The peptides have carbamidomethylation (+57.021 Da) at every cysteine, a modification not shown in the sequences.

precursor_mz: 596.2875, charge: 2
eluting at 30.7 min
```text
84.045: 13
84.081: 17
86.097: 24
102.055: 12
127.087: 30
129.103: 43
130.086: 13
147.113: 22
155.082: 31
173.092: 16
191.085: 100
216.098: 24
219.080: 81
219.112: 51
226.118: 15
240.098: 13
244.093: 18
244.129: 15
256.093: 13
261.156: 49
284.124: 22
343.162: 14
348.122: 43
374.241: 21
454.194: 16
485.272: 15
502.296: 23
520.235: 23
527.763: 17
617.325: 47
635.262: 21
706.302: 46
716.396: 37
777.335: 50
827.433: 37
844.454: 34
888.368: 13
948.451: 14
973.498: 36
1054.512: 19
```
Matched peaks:
  147.113 y1 +K
  261.156 y2 +N
  374.241 y3 +L
  502.296 y4 +Q
  617.325 y5 +D
  716.396 y6 +V
  844.454 y7 +Q
  973.498 y8 +E
  219.080 b2 +M[+15.9949]A
  348.122 b3 +E
  129.103 y1-H2O
  130.086 y1-NH3
  244.129 y2-NH3
  485.272 y4-NH3
  827.433 y7-NH3
  155.082 b2-CH4SO
  284.124 b3-CH4SO
  191.085 a2
  216.098 internal-DQ-CO
  244.093 internal-DQ
  343.162 internal-QVD
  84.045 imm E-H2O
  84.081 imm K-NH3
  86.097 imm L/I
  102.055 imm E
Likeliest peptide: M[+15.9949]AEQVDQLNK - 99%
Molecular formula: C48H82N14O19S
Monoisotopic mass: 1190.5601 Da
Share of listed intensity explained: 69%
Backbone bonds with an ion: 8 of 9
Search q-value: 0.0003
Residues whose order the peaks leave open: M1-A2

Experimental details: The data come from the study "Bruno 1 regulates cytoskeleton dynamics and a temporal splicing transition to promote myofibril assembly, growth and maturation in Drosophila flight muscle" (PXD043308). Organism(s): Drosophila melanogaster. Sample conditions: material: flight muscle. Digestion: trypsin. MS2 spectra: HCD, acquired on Q Exactive HF.